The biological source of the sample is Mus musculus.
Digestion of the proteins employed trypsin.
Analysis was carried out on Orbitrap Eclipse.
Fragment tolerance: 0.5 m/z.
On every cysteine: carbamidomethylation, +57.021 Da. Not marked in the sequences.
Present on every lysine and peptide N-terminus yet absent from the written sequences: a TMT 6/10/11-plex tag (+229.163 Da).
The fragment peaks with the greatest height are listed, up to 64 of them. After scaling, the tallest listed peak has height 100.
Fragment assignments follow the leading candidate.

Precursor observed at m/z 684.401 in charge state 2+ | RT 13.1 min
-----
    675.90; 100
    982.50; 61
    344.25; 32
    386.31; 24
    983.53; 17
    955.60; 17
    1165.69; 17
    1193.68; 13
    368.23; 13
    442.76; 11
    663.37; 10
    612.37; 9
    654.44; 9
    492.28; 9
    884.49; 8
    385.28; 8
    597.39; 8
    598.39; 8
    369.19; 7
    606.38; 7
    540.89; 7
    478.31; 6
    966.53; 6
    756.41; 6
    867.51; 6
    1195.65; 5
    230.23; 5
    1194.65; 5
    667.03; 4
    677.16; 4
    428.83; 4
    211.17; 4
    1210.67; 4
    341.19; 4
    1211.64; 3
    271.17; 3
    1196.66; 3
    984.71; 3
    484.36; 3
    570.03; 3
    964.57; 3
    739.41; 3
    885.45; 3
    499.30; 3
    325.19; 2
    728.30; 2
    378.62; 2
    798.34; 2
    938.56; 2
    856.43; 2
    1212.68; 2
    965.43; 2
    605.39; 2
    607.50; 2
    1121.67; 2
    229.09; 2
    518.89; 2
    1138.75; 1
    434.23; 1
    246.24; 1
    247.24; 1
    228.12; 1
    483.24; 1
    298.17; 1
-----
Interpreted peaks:
* 271.17 = y2-NH3
* 368.23 = y3-NH3
* 385.28 = y3
* 386.31 = b1
* 442.76 = b6²⁺
* 484.36 = y4
* 597.39 = b9²⁺
* 612.37 = y5
* 739.41 = b5-NH3
* 756.41 = b5
* 884.49 = b6
* 955.60 = a7
* 964.57 = y9-H2O
* 966.53 = b7-NH3
* 982.50 = y9
* 1165.69 = a9
* 1193.68 = b9
* 1194.65 = b9 iso1
Candidate: RPSGEQVPIR
Reliability: 99%
Mods: only the fixed ones
Molecular formula: C56[13C]4H103N18[15N]O17
Cleavages seen: 5 of 9
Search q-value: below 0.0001
Protein: Glutamyl aminopeptidase (Enpep, P16406)
Location: 141-150
Precursor neutral mass: 1366.787 Da
Order taken from the database: P2-E5, P8-I9